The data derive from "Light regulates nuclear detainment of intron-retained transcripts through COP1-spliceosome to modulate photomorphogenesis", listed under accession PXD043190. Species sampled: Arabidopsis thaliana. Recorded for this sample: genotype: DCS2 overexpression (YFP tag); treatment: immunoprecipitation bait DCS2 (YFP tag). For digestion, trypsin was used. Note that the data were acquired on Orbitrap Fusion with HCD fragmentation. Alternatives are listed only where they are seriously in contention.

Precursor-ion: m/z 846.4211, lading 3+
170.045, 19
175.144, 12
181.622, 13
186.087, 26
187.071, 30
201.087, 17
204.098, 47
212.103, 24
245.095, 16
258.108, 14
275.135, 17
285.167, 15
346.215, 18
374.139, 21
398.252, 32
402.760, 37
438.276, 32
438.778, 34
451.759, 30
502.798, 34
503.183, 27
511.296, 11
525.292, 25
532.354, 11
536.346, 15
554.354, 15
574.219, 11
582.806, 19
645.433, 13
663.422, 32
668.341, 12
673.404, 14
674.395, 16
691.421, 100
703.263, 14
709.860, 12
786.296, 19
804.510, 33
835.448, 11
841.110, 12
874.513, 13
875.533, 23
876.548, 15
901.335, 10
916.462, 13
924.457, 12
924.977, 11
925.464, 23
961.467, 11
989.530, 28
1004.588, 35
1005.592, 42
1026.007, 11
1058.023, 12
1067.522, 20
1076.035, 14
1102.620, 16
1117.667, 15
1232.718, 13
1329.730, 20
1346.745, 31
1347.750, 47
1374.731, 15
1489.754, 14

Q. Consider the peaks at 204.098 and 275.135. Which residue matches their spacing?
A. The spacing of 71.037 matches alanine (A), whose residue mass is 71.037.

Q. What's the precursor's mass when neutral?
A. 2536.241 Da. Working: subtract the proton mass 1.00728 from the m/z, then multiply by 3.

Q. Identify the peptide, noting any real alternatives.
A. QRIPPVLAELNDPM(+15.99)EEAETIANA
Estimated confidence: firm, 99%

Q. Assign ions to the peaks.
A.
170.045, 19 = unassigned
175.144, 12 = unassigned
181.622, 13 = unassigned
186.087, 26 = y2-18
187.071, 30 = y2-17
201.087, 17 = internal-AE
204.098, 47 = y2
212.103, 24 = unassigned
245.095, 16 = internal-PM(+15.99)
258.108, 14 = y3-17
275.135, 17 = y3
285.167, 15 = b2
346.215, 18 = b6^2
374.139, 21 = internal-PM(+15.99)E
398.252, 32 = b3
402.760, 37 = b7^2
438.276, 32 = b8^2
438.778, 34 = b8^2 13C
451.759, 30 = unassigned
502.798, 34 = b9^2
503.183, 27 = internal-PM(+15.99)EE
511.296, 11 = unassigned
525.292, 25 = unassigned
532.354, 11 = unassigned
536.346, 15 = unassigned
554.354, 15 = unassigned
574.219, 11 = internal-PM(+15.99)EEA
582.806, 19 = unassigned
645.433, 13 = unassigned
663.422, 32 = unassigned
668.341, 12 = unassigned
673.404, 14 = unassigned
674.395, 16 = b6-17
691.421, 100 = b6
703.263, 14 = internal-PM(+15.99)EEAE
709.860, 12 = unassigned
786.296, 19 = unassigned
804.510, 33 = b7
835.448, 11 = unassigned
841.110, 12 = unassigned
874.513, 13 = unassigned
875.533, 23 = unassigned
876.548, 15 = unassigned
901.335, 10 = unassigned
916.462, 13 = unassigned
924.457, 12 = unassigned
924.977, 11 = unassigned
925.464, 23 = unassigned
961.467, 11 = unassigned
989.530, 28 = unassigned
1004.588, 35 = b9
1005.592, 42 = b9 13C
1026.007, 11 = unassigned
1058.023, 12 = unassigned
1067.522, 20 = unassigned
1076.035, 14 = unassigned
1102.620, 16 = unassigned
1117.667, 15 = b10
1232.718, 13 = unassigned
1329.730, 20 = b12-17
1346.745, 31 = b12
1347.750, 47 = b12 13C
1374.731, 15 = unassigned
1489.754, 14 = unassigned

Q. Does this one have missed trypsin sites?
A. 1, namely after R2.

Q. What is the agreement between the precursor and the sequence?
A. Since the calculated m/z is 846.4232, the error works out to -2.5 ppm.

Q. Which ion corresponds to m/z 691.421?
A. The signal at m/z 691.421 is annotated b6: the first 6 residues (QRIPPV), charge 1+.

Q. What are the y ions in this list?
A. y2 and y3.